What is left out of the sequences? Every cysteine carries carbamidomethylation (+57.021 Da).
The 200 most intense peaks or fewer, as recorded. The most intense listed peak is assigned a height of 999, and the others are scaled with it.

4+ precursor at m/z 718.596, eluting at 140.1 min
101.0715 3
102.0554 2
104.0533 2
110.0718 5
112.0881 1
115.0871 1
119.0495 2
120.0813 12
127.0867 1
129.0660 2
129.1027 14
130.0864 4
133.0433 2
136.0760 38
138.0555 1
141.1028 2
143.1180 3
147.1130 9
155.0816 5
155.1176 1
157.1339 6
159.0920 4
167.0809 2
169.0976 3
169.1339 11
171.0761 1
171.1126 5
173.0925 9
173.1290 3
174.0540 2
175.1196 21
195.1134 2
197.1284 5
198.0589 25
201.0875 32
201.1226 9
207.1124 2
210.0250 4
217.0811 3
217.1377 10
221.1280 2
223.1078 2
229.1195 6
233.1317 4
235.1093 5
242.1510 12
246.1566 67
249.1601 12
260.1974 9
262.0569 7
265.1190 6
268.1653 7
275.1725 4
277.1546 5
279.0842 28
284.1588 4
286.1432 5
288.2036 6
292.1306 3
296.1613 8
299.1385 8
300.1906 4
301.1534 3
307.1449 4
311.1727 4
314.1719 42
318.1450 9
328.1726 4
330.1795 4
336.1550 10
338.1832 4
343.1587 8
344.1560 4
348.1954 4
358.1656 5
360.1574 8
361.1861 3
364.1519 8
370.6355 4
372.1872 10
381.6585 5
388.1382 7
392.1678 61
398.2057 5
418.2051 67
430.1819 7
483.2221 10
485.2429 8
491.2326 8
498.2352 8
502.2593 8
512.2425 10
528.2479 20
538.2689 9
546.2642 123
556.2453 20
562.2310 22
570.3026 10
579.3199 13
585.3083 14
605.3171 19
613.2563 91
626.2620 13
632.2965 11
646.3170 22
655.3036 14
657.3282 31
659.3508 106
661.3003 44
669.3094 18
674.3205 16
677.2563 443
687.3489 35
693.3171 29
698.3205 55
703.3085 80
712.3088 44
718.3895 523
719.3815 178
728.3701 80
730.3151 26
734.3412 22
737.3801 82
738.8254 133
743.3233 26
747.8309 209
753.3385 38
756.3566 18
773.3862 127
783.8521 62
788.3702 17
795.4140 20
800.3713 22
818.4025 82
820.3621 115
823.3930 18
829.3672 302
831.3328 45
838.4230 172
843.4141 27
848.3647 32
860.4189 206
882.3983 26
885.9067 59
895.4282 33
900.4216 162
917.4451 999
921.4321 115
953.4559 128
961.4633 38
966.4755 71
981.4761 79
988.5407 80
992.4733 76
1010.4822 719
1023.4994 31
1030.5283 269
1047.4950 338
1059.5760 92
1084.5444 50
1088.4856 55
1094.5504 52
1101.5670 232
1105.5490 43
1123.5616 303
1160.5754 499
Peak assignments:
175.1196	y1
246.1566	y2
361.1861	y3
418.2051	y4
546.2642	y5
659.3508	y6
330.1795	y6^2
773.3862	y7
860.4189	y8
917.4451	y9
1030.5283	y10
1101.5670	y11
562.2310	b4
677.2563	b5
831.3328	b7
712.3088	b12^2
747.8309	b13^2
829.3672	b14^2
885.9067	b15^2
921.4321	b16^2
344.1560	y3-NH3
528.2479	y5-H2O
265.1190	y5-NH3^2
900.4216	y9-NH3
1084.5444	y11-NH3
498.2352	b4-CH4SO
613.2563	b5-CH4SO
895.4282	b8-CH4SO
703.3085	b12-H2O^2
738.8254	b13-H2O^2
820.3621	b14-H2O^2
127.0867	internal-PG-CO
143.1180	internal-LG-CO
155.0816	internal-PG
171.1126	internal-LG
173.0925	internal-AT
207.1124	internal-YA-CO
235.1093	internal-YA
242.1510	internal-LQ
249.1601	internal-YI-CO
277.1546	internal-YI
318.1450	internal-YAT-H2O
336.1550	internal-YAT
348.1954	internal-AYI
364.1519	internal-EYA
372.1872	internal-LGSN
398.2057	internal-DPGK
646.3170	internal-PGKEYA
101.0715	imm(Q)
102.0554	imm(E)
104.0533	imm(M)
112.0881	imm(R-NH3)
136.0760	imm(Y)
Peptide matches: {"M(+15.99)REEDPGKEYATAYIALGSNLQGDAR": "99%"}
Modified residues: oxidation on M1
Molecular formula: C121H191N35O44S
Calculated monoisotopic mass: 2870.3505 Da
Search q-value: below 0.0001
Source protein: Dihydropteroate synthase (BN1205_074700, B6KBG5)
Species: Toxoplasma gondii
Observed mass: 2870.355 Da
Likely interfering peptide: EALLGDTGTGDFLK (2+, m/z 718.87): y1 147.1130, b2 201.0875, y2 260.1974, b3 314.1719, y7 737.3801, y9 953.4559, y10 1010.4822, y11 1123.5616

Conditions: The study's record names Homo sapiens and Toxoplasma gondii RH. Conditions of this sample: strain: RH AP2XII-1 mAID / AP2XI-2 mAID; material: infected human foreskin fibroblast cells; genotype: AP2XII-1 and AP2XI-2 conditional double knockdown (auxin-inducible degron); treatment: indole-3-acetic acid (AP2 depletion); time: 48 h; medium: DMEM with 10% fetal bovine serum. For digestion, trypsin was used. Analysis was carried out on Q Exactive HF.